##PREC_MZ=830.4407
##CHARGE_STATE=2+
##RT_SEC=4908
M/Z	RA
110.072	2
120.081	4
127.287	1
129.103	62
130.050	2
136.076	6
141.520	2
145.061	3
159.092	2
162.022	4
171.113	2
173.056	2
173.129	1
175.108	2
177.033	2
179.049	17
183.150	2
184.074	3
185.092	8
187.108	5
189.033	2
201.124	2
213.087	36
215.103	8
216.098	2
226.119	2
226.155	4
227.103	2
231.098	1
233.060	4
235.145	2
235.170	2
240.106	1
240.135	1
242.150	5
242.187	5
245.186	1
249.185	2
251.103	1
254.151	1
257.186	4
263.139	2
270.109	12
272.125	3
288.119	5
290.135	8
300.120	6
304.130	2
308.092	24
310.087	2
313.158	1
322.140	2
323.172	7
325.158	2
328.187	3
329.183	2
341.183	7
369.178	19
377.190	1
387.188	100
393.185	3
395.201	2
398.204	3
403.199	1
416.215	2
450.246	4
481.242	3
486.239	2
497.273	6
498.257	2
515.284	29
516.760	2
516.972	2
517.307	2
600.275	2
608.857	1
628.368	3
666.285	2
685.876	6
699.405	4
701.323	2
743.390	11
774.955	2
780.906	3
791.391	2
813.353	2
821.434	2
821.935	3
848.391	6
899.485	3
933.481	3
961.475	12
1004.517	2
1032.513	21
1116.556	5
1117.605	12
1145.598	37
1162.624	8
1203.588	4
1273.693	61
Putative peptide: [Acetyl]-ANSERTFIAIKPDGV (0.99)
Mods: acetylation on the N-terminus; Calculated mass: 1658.8628 Da; Precursor error: +2.4 ppm; Intensity explained: 63%; Bonds covered: 10 of 14; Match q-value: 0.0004
Peak annotations: immonium F = 120.081, internal-DG-CO = 145.061, internal-DG = 173.056, y2 = 175.108, internal-PD-CO = 185.092, internal-PD = 213.087, internal-KP = 226.155, internal-IK = 242.187, internal-PDG = 270.109, y3-H2O = 272.125, y3 = 290.135, internal-KPD = 341.183, y4-H2O = 369.178, y4 = 387.188, internal-KPDG = 398.204, b8²⁺ = 481.242, y5-H2O = 497.273, y5-NH3 = 498.257, y5 = 515.284, b9²⁺ = 516.760, b5 = 600.275, y11²⁺ = 608.857, y6 = 628.368, b12²⁺ = 685.876, y7 = 699.405, b6 = 701.323, b13²⁺ = 743.390, precursor-H2O²⁺ = 821.434, precursor-H2O²⁺ iso1 = 821.935, b7 = 848.391, a8 = 933.481, b8 = 961.475, a9 = 1004.517, b9 = 1032.513, a10 = 1117.605, b10 = 1145.598, b11 = 1273.693

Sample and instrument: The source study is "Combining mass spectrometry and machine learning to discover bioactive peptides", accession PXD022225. Sample organism: Mus musculus. The peptides were analyzed without enzymatic digestion. The data were collected using HCD fragmentation.